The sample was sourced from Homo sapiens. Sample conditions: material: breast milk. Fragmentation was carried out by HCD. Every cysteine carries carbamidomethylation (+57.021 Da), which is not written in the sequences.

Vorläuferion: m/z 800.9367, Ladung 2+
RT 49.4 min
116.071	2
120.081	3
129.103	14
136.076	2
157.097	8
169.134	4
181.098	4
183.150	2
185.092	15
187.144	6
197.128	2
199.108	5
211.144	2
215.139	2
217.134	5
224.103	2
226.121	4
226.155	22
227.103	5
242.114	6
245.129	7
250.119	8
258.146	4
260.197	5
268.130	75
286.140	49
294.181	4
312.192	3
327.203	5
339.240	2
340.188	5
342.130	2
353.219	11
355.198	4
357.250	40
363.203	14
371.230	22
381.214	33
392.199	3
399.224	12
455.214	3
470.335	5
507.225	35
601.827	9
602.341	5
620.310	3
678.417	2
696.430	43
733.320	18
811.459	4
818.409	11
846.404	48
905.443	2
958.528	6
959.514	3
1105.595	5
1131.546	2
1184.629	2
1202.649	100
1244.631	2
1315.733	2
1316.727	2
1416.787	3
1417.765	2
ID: SPTIPFFDPQ(+0.98)IPKL
Estimated probability: 0.99
PTMs: deamidation on Q10
Molecular formula: C78H117N15O21
Protein: Beta-casein (CSN2, P05814)
Protein positions: 120-133
Measured neutral mass: 1599.859 Da
Peak annotations:
mz,ion
260.197,y2
357.250,y3
470.335,y4
696.430,y6
811.459,y7
958.528,y8
1105.595,y9
1202.649,y10
601.827,y10++
1315.733,y11
1416.787,y12
185.092,b2
286.140,b3
399.224,b4
905.443,b8
1131.546,b10
1244.631,b11
339.240,y3-H2O
1184.629,y10-H2O
268.130,b3-H2O
381.214,b4-H2O
157.097,a2
258.146,a3
371.230,a4
181.098,int PT-H2O
183.150,int IP-CO
187.144,int TI-CO
197.128,int TI-H2O
199.108,int PT
211.144,int IP
215.139,int TI
217.134,int PF-CO
226.155,int PK
227.103,int PQ(+0.98)
245.129,int PF
294.181,int PTI-H2O
312.192,int PTI
340.188,int PQ(+0.98)I
342.130,int DPQ(+0.98)
392.199,int PFF
455.214,int DPQ(+0.98)I
507.225,int PFFD
733.320,int PFFDPQ(+0.98)
120.081,immonium F
1316.727,y11 isotope